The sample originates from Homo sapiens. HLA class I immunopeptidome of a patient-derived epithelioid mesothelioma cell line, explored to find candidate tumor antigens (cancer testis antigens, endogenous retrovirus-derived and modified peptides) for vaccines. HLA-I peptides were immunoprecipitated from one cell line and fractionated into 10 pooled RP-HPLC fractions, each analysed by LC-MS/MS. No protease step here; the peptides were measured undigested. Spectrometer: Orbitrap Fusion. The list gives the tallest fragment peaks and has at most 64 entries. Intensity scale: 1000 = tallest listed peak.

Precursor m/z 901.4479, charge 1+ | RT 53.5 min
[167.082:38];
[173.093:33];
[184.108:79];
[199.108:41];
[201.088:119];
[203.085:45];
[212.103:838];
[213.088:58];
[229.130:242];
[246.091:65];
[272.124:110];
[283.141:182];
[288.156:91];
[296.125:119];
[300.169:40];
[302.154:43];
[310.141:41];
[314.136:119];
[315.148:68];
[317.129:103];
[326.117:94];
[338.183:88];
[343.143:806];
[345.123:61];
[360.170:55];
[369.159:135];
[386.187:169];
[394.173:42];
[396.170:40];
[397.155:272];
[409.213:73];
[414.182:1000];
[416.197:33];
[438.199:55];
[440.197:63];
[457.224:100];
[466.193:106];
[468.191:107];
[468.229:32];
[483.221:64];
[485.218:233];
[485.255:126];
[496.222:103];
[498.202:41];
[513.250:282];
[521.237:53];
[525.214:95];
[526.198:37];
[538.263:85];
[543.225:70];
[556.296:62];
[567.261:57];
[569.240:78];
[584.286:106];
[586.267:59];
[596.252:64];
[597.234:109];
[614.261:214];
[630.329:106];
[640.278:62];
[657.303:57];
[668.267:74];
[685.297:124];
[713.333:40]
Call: AEAPNMAVV (fairly high, 90%)
Modified residues: none
Chemical formula: C38H64N10O13S
Theoretical neutral mass: 900.4375 Da
Error: +3.5 ppm
Cleavages seen: 5 of 8
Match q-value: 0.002
Taxon: Homo sapiens
Order taken from the database: A1-E2, P4-N5
Assigned peaks:
[167.082:38] "?";
[173.093:33] "a(2)";
[184.108:79] "?";
[199.108:41] "?";
[201.088:119] "b(2)";
[203.085:45] "?";
[212.103:838] "?";
[213.088:58] "?";
[229.130:242] "?";
[246.091:65] "?";
[272.124:110] "b(3)";
[283.141:182] "?";
[288.156:91] "?";
[296.125:119] "?";
[300.169:40] "?";
[302.154:43] "?";
[310.141:41] "?";
[314.136:119] "?";
[315.148:68] "?";
[317.129:103] "?";
[326.117:94] "?";
[338.183:88] "?";
[343.143:806] "?";
[345.123:61] "?";
[360.170:55] "?";
[369.159:135] "?";
[386.187:169] "?";
[394.173:42] "?";
[396.170:40] "?";
[397.155:272] "?";
[409.213:73] "?";
[414.182:1000] "?";
[416.197:33] "?";
[438.199:55] "?";
[440.197:63] "?";
[457.224:100] "?";
[466.193:106] "b(5)-NH3";
[468.191:107] "?";
[468.229:32] "?";
[483.221:64] "b(5)";
[485.218:233] "?";
[485.255:126] "?";
[496.222:103] "?";
[498.202:41] "?";
[513.250:282] "?";
[521.237:53] "?";
[525.214:95] "?";
[526.198:37] "?";
[538.263:85] "?";
[543.225:70] "?";
[556.296:62] "?";
[567.261:57] "?";
[569.240:78] "?";
[584.286:106] "?";
[586.267:59] "a(6)";
[596.252:64] "b(6)-H2O";
[597.234:109] "b(6)-NH3";
[614.261:214] "b(6)";
[630.329:106] "y(6)";
[640.278:62] "?";
[657.303:57] "a(7)";
[668.267:74] "b(7)-NH3";
[685.297:124] "b(7)";
[713.333:40] "?"